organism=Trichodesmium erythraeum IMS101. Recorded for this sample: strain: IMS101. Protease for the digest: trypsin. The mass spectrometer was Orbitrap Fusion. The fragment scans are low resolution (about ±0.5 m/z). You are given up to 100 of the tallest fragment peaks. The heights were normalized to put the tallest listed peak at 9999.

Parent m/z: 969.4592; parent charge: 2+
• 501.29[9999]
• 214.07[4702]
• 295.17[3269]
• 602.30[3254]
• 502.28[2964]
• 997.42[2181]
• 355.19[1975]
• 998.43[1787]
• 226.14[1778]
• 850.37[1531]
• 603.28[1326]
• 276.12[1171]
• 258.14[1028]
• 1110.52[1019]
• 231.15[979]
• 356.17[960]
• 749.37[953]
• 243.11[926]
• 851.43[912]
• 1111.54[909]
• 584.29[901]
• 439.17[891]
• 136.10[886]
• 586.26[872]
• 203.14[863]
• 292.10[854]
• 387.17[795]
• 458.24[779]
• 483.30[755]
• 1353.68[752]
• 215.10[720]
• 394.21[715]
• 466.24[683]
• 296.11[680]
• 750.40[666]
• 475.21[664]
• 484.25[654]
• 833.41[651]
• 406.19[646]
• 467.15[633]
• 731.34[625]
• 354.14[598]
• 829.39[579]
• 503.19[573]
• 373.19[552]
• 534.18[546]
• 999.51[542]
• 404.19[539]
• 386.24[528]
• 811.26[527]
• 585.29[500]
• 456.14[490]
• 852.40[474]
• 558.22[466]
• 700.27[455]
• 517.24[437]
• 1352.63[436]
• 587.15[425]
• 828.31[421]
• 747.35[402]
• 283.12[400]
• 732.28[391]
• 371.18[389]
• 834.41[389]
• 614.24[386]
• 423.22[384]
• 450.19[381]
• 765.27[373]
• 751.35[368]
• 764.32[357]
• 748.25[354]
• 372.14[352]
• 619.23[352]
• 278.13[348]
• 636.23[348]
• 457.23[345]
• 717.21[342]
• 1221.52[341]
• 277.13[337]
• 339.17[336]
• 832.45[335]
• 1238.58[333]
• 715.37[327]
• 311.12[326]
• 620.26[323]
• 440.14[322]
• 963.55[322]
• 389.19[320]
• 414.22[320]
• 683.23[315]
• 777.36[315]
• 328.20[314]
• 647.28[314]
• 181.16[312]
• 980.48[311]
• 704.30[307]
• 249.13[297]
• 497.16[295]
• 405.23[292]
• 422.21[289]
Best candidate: FM[Oxidation]YQNQIFTFTPQEK, probability 99%
Chemical formula: C90H128N20O26S
Bond coverage: 12 of 14
Protein match: Phycobilisome linker polypeptide (Tery_3909, Q10XT2)
Position in protein: 196-210
Measured neutral mass: 1936.904 Da
Explained peaks:
136.10 imm(Y)
258.14 y2-H2O
276.12 y2
295.17 b2
386.24 y3-H2O
387.17 y3-NH3
404.19 y3
458.24 b3
483.30 y4-H2O
501.29 y4
502.28 y4 isotope
558.22 a4
584.29 y5-H2O
586.26 b4
587.15 b4 isotope
602.30 y5
603.28 y5 isotope
683.23 b5-NH3
700.27 b5
731.34 y6-H2O
749.37 y6
811.26 b6-NH3
828.31 b6
832.45 y7-H2O
833.41 y7-NH3
834.41 y7-NH3 isotope
850.37 y7
851.43 y7 isotope
980.48 y8-NH3
997.42 y8
1110.52 y9
1111.54 y9 isotope
1238.58 y10
1352.63 y11